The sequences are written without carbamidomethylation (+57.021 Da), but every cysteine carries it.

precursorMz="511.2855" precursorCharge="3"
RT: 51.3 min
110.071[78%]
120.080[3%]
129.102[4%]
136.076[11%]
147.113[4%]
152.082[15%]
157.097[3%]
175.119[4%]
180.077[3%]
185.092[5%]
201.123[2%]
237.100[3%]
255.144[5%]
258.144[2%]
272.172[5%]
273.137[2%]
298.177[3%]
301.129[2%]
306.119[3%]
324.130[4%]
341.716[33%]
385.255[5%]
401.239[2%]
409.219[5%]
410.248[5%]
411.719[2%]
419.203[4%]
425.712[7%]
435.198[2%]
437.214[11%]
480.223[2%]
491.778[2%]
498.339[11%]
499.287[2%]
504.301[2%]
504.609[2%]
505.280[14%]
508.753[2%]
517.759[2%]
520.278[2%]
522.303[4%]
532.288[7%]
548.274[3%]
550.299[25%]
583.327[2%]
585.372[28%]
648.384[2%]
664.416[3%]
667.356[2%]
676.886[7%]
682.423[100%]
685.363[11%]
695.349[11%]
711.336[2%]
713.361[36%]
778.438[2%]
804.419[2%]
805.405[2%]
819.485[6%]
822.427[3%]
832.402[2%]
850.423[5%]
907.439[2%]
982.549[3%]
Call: (+42.01)-HGSIIYHPSILPR, probability 50% or (+42.01)-HGSIIYHPSLLPR, probability 50%
The I/L forms fit the peaks equally well.
Precursor neutral mass: 1530.835 Da
Fragment assignments (best match):
110.071	immonium H
136.076	immonium Y
152.082	a1+
157.097	int(PS-CO)
175.119	y1+
180.077	b1+
185.092	int(PS)
201.123	int(SI)
237.100	b2+
255.144	y2-NH3+
258.144	int(GSI)
272.172	y2+
273.137	int(YH-CO)
298.177	int(PSI)
301.129	int(YH)
306.119	b3-H2O+
324.130	b3+
341.716	y6++
385.255	y3+
401.239	y7-H2O++
409.219	a4+
410.248	y7++
419.203	b4-H2O+
425.712	b7++
437.214	b4+
491.778	y8++
498.339	y4+
505.280	precursor-H2O+++
508.753	b9-H2O++
517.759	b9++
522.303	a5+
532.288	b5-H2O+
550.299	b5+
585.372	y5+
648.384	y11++
664.416	y6-H2O+
676.886	y12++
682.423	y6+
685.363	a6+
695.349	b6-H2O+
713.361	b6+
819.485	y7+
822.427	a7+
832.402	b7-H2O+
850.423	b7+
982.549	y8+

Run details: The sample under study is from Homo sapiens. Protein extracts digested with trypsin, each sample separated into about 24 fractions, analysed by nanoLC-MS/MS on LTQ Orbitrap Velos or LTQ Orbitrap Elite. Enzymatic digestion was performed using trypsin. Spectra were acquired by HCD fragmentation.